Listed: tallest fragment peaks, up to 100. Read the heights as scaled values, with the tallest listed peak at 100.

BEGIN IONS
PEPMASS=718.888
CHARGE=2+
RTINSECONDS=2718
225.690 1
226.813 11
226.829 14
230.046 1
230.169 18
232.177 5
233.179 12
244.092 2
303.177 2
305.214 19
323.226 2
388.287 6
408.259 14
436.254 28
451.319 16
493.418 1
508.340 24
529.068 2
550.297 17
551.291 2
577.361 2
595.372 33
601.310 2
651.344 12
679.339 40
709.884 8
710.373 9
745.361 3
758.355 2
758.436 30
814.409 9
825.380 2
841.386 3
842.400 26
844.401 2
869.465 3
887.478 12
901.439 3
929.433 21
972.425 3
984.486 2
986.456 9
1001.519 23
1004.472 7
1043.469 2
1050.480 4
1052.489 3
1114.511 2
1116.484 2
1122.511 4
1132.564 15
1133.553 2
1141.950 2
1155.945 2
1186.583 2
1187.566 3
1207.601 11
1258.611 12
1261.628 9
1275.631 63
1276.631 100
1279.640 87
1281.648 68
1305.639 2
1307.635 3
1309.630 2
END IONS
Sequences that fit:
1) (tmtpro)-MNEYSGK(tmtpro), 99%
Mods: a TMTpro tag on the N-terminus and a TMTpro tag on K7; Chemical formula: C50[13C]14H103N11[15N]4O19S; Monoisotopic mass: 1435.7626 Da; Cleavages seen: 6 of 6; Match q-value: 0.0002; Protein: DUF4097 domain-containing protein (Bd2093, Q6MLC0); Species: Bdellovibrio bacteriovorus; Residues the ladder does not order: none
Peak identities:
- y_1, 451.319
- y_2, 508.340
- y_3, 595.372
- y_4, 758.436
- y_5, 887.478
- y_6, 1001.519
- b_1, 436.254
- b_2, 550.297
- b_3, 679.339
- b_4, 842.400
- b_5, 929.433
- b_6, 986.456
- y_3-18, 577.361
- y_5-18, 869.465
- y_6-17, 984.486
- b_4-17, 825.380
- a_1, 408.259
- a_3, 651.344
- a_4, 814.409
- a_5, 901.439
- p-18^2, 709.884
- p-17^2, 710.373
- whole tag, 305.214

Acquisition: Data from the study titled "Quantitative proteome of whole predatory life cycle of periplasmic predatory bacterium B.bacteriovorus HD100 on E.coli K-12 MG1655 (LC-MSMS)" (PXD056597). Organism(s): Bdellovibrio bacteriovorus HD100. Conditions of this sample: strain: HD100 and K-12 MG1655; material: cell pellet; genotype: wild type; medium: Ca/HEPES buffer. Enzyme: trypsin. Note that the instrument was Orbitrap Fusion Lumos.